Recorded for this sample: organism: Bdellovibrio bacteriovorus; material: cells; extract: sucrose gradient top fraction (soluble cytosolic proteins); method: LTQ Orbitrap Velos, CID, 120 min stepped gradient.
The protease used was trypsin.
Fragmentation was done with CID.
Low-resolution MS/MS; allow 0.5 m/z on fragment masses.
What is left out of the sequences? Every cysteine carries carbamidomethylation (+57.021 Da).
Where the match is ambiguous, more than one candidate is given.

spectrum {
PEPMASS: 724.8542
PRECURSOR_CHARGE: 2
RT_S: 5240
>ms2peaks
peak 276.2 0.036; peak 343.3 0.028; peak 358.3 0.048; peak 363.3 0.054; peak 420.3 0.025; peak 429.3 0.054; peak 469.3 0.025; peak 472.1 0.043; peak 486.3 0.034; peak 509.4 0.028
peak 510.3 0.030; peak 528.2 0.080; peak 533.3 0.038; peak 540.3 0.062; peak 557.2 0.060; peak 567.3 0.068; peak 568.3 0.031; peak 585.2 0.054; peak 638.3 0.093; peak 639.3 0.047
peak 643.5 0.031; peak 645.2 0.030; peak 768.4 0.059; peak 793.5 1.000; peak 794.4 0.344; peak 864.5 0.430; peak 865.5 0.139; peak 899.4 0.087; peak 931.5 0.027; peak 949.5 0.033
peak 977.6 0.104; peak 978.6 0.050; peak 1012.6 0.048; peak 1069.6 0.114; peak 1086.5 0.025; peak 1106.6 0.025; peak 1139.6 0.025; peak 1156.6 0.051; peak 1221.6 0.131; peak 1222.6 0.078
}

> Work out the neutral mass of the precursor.
Mass (neutral) 1447.694 Da, computed as (m/z − 1.00728) × 2.

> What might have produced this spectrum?
VQDELAPEGFSTR [near certain, 99%]

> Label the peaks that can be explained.
793.5 → y7
864.5 → y8
794.4 → y7 isotope
1221.6 → y11
1069.6 → b10-NH3
977.6 → y9
638.3 → b6-H2O
1222.6 → y11 isotope
557.2 → a5
363.3 → y3
585.2 → b5
1156.6 → b11-NH3
978.6 → y9 isotope
472.1 → b4
276.2 → y2
510.3 → y4
343.3 → b3
1106.6 → y10
1086.5 → b10

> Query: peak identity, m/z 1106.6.
The ion y10 gives the peak at m/z 1106.6; it corresponds to the last 10 residues (ELAPEGFSTR), charge 1+.

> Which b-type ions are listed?
b3, b4, b5 and b10.